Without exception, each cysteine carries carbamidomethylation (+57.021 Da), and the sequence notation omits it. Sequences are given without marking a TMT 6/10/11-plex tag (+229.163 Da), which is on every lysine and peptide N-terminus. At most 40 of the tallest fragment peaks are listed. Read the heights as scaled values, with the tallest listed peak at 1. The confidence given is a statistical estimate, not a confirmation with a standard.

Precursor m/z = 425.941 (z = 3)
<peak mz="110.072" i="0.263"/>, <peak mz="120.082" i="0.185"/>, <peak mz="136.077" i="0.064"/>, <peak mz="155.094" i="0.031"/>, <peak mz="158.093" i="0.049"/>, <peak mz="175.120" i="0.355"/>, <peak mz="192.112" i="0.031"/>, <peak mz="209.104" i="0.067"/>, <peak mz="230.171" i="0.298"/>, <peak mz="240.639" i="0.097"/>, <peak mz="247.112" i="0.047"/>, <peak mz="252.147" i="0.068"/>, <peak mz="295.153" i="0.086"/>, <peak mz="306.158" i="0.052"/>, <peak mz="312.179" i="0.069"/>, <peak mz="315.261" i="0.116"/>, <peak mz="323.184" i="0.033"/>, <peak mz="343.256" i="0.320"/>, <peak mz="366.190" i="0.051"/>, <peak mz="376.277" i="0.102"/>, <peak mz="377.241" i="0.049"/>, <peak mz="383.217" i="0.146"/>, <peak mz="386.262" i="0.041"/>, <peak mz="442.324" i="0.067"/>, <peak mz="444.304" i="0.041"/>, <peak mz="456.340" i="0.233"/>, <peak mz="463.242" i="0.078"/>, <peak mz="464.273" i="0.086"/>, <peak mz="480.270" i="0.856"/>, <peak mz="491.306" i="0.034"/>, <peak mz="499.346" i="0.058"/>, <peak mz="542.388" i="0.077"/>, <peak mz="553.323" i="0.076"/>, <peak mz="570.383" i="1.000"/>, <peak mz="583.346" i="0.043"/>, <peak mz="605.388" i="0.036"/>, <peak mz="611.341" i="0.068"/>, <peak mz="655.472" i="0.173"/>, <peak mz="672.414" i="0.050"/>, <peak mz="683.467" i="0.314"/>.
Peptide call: IINLLPAHR
Match confidence: very high, 99%
Mods: only the fixed ones
Chemical formula: C56[13C]4H103N16[15N]O13
Calculated monoisotopic mass: 1274.8026 Da
Intensity explained: 80%
Observed mass: 1274.801 Da
Stretches of unproven order: none
Ions assigned:
<peak mz="110.072" i="0.263"/> imm(H), <peak mz="120.082" i="0.185"/> n/a, <peak mz="136.077" i="0.064"/> n/a, <peak mz="155.094" i="0.031"/> n/a, <peak mz="158.093" i="0.049"/> y1-NH3, <peak mz="175.120" i="0.355"/> y1, <peak mz="192.112" i="0.031"/> y3++, <peak mz="209.104" i="0.067"/> AH internal, <peak mz="230.171" i="0.298"/> tag ion, <peak mz="240.639" i="0.097"/> y4++, <peak mz="247.112" i="0.047"/> n/a, <peak mz="252.147" i="0.068"/> n/a, <peak mz="295.153" i="0.086"/> y2-NH3, <peak mz="306.158" i="0.052"/> PAH internal, <peak mz="312.179" i="0.069"/> y2, <peak mz="315.261" i="0.116"/> a1, <peak mz="323.184" i="0.033"/> n/a, <peak mz="343.256" i="0.320"/> b1, <peak mz="366.190" i="0.051"/> y3-NH3, <peak mz="376.277" i="0.102"/> n/a, <peak mz="377.241" i="0.049"/> n/a, <peak mz="383.217" i="0.146"/> y3, <peak mz="386.262" i="0.041"/> n/a, <peak mz="442.324" i="0.067"/> n/a, <peak mz="444.304" i="0.041"/> n/a, <peak mz="456.340" i="0.233"/> b2, <peak mz="463.242" i="0.078"/> y4-NH3, <peak mz="464.273" i="0.086"/> n/a, <peak mz="480.270" i="0.856"/> y4, <peak mz="491.306" i="0.034"/> n/a, <peak mz="499.346" i="0.058"/> n/a, <peak mz="542.388" i="0.077"/> a3, <peak mz="553.323" i="0.076"/> n/a, <peak mz="570.383" i="1.000"/> b3, <peak mz="583.346" i="0.043"/> n/a, <peak mz="605.388" i="0.036"/> n/a, <peak mz="611.341" i="0.068"/> n/a, <peak mz="655.472" i="0.173"/> a4, <peak mz="672.414" i="0.050"/> n/a, <peak mz="683.467" i="0.314"/> b4.

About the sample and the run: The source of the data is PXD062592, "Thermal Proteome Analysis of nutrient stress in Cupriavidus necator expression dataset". Organism(s): Cupriavidus necator H16. Recorded for this sample: strain: H16; material: cells. enzyme=trypsin. MS used: Q Exactive. Peaks come from MaxQuant's processed lists, in which most multiply charged fragments are given as 1+.